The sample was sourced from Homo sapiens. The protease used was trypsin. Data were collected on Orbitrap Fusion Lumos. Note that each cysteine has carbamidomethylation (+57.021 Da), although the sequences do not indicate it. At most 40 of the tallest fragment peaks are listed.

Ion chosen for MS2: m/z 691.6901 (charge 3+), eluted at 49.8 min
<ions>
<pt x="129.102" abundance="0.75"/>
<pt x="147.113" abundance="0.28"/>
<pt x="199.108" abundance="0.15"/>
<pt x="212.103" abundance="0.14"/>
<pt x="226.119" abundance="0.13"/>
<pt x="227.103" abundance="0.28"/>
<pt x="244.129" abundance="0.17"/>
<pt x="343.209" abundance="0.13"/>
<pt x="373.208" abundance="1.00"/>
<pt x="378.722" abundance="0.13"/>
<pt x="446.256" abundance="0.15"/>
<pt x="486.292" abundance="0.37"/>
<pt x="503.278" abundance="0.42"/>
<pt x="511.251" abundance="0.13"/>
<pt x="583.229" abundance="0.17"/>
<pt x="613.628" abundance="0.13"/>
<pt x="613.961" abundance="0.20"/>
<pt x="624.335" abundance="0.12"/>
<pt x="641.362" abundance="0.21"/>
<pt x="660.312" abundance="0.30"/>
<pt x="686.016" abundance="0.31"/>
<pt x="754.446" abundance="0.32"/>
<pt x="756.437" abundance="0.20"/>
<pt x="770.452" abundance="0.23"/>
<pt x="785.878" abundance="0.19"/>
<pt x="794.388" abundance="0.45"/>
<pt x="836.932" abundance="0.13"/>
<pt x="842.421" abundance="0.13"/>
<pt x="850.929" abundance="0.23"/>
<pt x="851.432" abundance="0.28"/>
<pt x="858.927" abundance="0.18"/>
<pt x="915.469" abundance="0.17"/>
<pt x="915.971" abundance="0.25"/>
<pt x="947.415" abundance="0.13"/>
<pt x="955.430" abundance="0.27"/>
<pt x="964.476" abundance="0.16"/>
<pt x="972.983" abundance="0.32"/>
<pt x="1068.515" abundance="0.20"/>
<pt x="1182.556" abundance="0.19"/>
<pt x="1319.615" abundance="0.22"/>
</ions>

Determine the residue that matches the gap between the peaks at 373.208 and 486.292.
Gap 113.084: leucine or isoleucine (L/I), residue mass 113.084.

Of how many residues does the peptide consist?
18 residues long.

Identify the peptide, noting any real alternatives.
KDLGNIIHNLCGHDLPEK
Certainty: 99%
Alternative assignments: none

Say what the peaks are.
373.208 = y3, 129.102 = y1-H2O, 794.388 = b14^2+, 503.278 = b9^2+, 486.292 = y4, 754.446 = b7, 972.983 = y17^2+, 686.016 = parent-NH3^3+, 660.312 = y11^2+, 227.103 = b2-NH3, 851.432 = b15^2+ 13C, 147.113 = y1, 955.430 = y8, 915.971 = y16^2+ 13C, 850.929 = b15^2+, 1319.615 = y11, 641.362 = b6, 1068.515 = y9, 1182.556 = y10, 785.878 = b14-NH3^2+, 858.927 = y15^2+, 915.469 = y16^2+, 244.129 = b2, 964.476 = y17-NH3^2+, 199.108 = b4-NH3^2+, 446.256 = b8^2+, 511.251 = b5-NH3, 226.119 = b2-H2O, 842.421 = b15-NH3^2+, 624.335 = b6-NH3

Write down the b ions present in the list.
b2, b6, b7, b8, b9, b14 and b15.

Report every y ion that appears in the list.
y1, y3, y4, y8, y9, y10, y11, y15, y16 and y17.

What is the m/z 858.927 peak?
The peak at m/z 858.927 is the ion y15^2+, which here means the last 15 residues (GNIIHNLCGHDLPEK), charge 2+.